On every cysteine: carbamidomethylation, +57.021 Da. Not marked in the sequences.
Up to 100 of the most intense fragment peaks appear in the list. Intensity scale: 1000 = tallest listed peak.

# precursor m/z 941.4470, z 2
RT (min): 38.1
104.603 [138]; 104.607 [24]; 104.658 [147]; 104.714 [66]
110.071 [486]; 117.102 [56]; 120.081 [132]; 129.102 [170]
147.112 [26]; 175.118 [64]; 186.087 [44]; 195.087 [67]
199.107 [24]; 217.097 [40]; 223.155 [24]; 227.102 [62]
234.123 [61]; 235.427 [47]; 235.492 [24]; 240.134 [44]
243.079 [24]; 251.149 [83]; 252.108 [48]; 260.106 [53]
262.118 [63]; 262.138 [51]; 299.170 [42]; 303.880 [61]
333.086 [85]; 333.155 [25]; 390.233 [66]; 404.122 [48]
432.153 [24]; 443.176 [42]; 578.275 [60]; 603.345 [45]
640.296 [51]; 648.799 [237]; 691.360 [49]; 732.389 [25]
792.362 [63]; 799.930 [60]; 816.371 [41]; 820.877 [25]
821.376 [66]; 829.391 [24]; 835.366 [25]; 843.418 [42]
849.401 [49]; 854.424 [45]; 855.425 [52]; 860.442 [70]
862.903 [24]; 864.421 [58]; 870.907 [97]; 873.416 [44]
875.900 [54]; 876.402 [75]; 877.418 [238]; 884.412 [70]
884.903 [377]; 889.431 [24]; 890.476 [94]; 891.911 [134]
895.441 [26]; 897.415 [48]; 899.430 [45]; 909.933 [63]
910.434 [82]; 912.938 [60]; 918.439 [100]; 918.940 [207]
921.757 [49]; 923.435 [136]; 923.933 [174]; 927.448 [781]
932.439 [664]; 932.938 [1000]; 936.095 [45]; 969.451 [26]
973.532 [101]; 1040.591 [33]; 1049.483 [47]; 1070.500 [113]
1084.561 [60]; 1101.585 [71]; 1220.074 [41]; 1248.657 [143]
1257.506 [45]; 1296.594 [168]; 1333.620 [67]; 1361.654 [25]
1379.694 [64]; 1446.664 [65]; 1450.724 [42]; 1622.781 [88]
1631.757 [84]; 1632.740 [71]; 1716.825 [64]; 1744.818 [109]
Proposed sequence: VCGDAMFQLQENVKDK (99%)
Chemical formula: C79H128N22O27S2; Theoretical neutral mass: 1880.8761 Da; Intensity explained: 33%; Bond coverage: 13 of 15; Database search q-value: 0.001; Source protein: Integrin alpha-7 (ITGA7, Q13683); Position in protein: 614-629; Precursor neutral mass: 1880.879 Da; Order not fixed by the main ion series: G3-D4, N12-V13
Ions assigned: 120.081: imm F; 129.102: y1-H2O; 147.112: y1; 260.106: b2; 262.138: y2; 333.086: CGD internal; 390.233: y3; 404.122: CGDA internal; 432.153: b4; 603.345: y5; 732.389: y6; 843.418: y7-NH3; 860.442: y7; 891.911: y15²⁺; 932.439: prec-H2O²⁺; 932.938: prec-NH3²⁺; 973.532: y8; 1084.561: y9-NH3; 1101.585: y9; 1248.657: y10; 1379.694: y11; 1450.724: y12; 1622.781: y14

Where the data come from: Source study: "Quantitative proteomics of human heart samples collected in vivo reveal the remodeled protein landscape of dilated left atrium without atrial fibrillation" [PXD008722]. The material is from Homo sapiens. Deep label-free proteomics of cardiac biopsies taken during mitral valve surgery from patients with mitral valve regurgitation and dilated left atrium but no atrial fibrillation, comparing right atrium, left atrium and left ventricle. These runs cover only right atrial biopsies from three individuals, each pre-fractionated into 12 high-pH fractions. Sample details: material: right atrium biopsy; clinical group: mitral valve regurgitation; fraction: 11. Protease used: trypsin. Acquisition details: instrument Q Exactive, fragmentation HCD.